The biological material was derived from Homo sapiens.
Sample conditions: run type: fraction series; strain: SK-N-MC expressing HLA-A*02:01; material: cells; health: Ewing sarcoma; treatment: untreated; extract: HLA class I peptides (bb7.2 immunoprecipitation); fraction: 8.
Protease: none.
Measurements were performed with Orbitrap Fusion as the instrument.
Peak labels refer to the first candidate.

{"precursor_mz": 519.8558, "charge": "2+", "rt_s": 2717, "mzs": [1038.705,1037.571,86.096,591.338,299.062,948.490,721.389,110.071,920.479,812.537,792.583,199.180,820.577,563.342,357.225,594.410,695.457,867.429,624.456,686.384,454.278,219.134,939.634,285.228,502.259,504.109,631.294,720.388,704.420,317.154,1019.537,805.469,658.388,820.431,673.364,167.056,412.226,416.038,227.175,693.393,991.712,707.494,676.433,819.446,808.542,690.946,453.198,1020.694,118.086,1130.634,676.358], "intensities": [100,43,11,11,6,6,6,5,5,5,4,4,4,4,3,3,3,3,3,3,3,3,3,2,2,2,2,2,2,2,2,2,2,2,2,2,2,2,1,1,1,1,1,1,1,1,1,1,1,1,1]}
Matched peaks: 1038.705 precursor, 86.096 immonium L/I, 812.537 y7, 792.583 a7, 199.180 a2, 820.577 b7, 624.456 b5, 219.134 y2, 227.175 b2, 118.086 y1
Putative IDs:
1. LIIRKPVTV (probable)
Mods: none
Elemental formula: C49H91N13O11
Calculated mass: 1037.6961 Da
Error: +0.9 ppm
Bonds covered: 4 of 8
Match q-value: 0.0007
Species: Homo sapiens
Observed mass: 1037.697 Da
Order not fixed by the main ion series: I3-K5, P6-V7
Likely also present: RSLPHITDV/2 at m/z 519.29, with 357.225 b3, 454.278 b4, 591.338 b5, 704.420 b6, 805.469 b7